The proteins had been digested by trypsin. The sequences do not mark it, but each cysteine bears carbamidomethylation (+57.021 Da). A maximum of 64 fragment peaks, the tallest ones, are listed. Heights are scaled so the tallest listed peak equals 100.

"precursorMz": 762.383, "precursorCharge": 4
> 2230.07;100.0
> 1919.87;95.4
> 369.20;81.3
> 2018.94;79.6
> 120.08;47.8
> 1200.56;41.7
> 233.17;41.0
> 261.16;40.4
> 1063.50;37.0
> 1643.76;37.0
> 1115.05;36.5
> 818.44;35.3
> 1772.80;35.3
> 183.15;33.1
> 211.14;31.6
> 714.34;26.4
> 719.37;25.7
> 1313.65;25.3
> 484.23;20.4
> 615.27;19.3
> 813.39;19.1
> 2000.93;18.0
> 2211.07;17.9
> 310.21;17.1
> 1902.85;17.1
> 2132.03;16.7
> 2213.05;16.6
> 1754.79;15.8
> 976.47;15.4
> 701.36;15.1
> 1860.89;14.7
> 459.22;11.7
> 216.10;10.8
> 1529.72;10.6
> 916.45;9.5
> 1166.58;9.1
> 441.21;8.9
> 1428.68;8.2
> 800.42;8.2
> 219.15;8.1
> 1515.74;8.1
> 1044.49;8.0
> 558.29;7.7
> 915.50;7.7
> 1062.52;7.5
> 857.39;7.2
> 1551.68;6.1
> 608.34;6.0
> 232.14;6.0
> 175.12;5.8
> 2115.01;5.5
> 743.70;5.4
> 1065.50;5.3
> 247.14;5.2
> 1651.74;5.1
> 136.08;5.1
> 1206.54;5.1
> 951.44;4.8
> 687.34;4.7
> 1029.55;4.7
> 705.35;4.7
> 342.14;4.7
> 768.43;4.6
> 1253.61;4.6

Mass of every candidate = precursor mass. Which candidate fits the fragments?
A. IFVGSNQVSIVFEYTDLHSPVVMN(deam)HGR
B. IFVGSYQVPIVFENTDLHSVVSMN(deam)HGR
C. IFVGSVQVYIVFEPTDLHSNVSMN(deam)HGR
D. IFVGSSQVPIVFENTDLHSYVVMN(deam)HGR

Answer: D
Totals of matched b and y ions: 10 for A, 6 for B, 6 for C and 23 for D.

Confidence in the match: 99%
Annotation: immonium F = 120.08 | immonium Y = 136.08 | y1 = 175.12 | internal PI-CO = 183.15 | internal PI = 211.14 | internal SQ = 216.10 | internal FV-CO = 219.15 | y2 = 232.14 | a2 = 233.17 | internal FV = 247.14 | b2 = 261.16 | internal VPI = 310.21 | y3 = 369.20 | y4 = 484.23 | y5 = 615.27 | b7-H2O = 701.36 | y6 = 714.34 | b7 = 719.37 | y19³⁺ = 743.70 | b8-H2O = 800.42 | b8 = 818.44 | b9 = 915.50 | y16-H2O²⁺ = 951.44 | y8 = 976.47 | y9 = 1063.50 | y19²⁺ = 1115.05 | y10 = 1200.56 | y11 = 1313.65 | y12 = 1428.68 | y13 = 1529.72 | y14 = 1643.76 | y15-H2O = 1754.79 | y15 = 1772.80 | y16-NH3 = 1902.85 | y16 = 1919.87 | y17-H2O = 2000.93 | y17 = 2018.94 | y18-NH3 = 2115.01 | y18 = 2132.03 | y19-H2O = 2211.07